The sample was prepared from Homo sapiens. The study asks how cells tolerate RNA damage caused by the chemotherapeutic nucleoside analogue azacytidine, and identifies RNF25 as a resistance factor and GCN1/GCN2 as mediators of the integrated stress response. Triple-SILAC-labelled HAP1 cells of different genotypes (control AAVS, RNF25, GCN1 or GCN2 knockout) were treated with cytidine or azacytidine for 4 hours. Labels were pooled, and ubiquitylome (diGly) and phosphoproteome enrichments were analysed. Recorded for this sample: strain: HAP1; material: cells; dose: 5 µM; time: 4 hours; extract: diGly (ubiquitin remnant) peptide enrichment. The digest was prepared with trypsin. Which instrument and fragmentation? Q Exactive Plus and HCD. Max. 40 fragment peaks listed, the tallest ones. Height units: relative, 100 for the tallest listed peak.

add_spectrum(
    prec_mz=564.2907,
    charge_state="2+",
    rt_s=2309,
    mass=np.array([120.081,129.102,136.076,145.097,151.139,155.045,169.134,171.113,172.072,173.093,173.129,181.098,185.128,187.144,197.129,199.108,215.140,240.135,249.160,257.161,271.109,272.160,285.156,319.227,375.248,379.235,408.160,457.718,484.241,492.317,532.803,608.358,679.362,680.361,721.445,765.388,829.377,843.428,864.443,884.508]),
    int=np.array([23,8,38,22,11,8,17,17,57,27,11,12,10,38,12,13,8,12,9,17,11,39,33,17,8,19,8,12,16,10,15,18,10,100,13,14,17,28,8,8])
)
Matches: {"GNIYPVPDSR[+10.0083]": "high, 99%"}
Modifications: a heavy SILAC label on R10; Calculated monoisotopic mass: 1126.5646 Da; Share of listed intensity explained: 48%; Bond coverage: 6 of 9; Observed mass: 1126.567 Da; Order not fixed by the main ion series: G1-N2, P5-V6, P7-D8
Annotated peaks:
- y6, 680.36
- b2, 172.07
- y2, 272.16
- imm Y, 136.08
- b3, 285.16
- y7, 843.43
- internal PV-CO, 169.13
- a3, 257.16
- y4, 484.24
- internal PV, 197.13
- y1, 185.13
- b2-NH3, 155.05